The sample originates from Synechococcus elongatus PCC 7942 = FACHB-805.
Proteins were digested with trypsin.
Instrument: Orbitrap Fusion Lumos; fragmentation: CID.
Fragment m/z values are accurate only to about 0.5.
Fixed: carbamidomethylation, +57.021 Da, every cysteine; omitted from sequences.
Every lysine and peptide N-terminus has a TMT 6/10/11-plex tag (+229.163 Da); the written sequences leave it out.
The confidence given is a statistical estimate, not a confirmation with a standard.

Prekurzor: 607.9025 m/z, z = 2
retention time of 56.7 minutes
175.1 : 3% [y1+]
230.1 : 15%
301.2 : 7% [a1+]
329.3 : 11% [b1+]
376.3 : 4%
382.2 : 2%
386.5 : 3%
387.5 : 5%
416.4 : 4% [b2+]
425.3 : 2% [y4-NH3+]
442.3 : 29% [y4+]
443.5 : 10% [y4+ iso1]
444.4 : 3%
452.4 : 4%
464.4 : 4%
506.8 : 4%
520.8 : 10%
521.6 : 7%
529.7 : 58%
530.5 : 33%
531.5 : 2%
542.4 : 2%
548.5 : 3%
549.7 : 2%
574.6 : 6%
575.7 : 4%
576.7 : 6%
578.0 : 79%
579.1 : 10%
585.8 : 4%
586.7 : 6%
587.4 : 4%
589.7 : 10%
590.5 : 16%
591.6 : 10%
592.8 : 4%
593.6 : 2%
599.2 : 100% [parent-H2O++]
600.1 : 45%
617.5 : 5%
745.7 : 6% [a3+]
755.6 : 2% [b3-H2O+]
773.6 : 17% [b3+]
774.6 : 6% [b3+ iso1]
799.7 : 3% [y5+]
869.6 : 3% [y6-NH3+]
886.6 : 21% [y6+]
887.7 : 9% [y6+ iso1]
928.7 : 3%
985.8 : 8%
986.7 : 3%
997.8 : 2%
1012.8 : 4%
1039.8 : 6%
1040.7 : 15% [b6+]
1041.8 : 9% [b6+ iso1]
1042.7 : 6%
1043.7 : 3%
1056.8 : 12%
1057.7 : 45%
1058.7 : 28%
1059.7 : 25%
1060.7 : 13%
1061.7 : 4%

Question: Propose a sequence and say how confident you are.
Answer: VSKPGLR 99%

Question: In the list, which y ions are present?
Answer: y1, y4, y5 and y6.